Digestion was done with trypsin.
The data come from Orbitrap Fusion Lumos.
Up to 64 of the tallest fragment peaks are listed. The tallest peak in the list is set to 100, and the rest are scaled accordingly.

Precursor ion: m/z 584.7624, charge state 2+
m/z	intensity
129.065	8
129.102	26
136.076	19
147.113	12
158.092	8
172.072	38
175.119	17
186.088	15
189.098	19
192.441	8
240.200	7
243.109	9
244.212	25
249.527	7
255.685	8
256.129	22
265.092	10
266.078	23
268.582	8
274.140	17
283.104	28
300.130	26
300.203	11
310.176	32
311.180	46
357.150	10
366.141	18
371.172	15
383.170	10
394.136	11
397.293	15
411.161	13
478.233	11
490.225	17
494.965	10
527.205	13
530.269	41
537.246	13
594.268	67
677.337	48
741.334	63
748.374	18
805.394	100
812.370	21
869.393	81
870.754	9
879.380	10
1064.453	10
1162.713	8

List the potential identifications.
NGQGAFGNM[Oxidation]TR (0.99)

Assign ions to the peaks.
158.092 y1-NH3, 172.072 b2, 175.119 y1, 243.109 internal GQG, 283.104 b3-NH3, 300.130 b3, 357.150 b4, 371.172 y6++, 411.161 b5-NH3, 490.225 y9-H2O++, 530.269 y5-CH4SO, 537.246 y4, 594.268 y5, 677.337 y6-CH4SO, 741.334 y6, 748.374 y7-CH4SO, 805.394 y8-CH4SO, 812.370 y7, 869.393 y8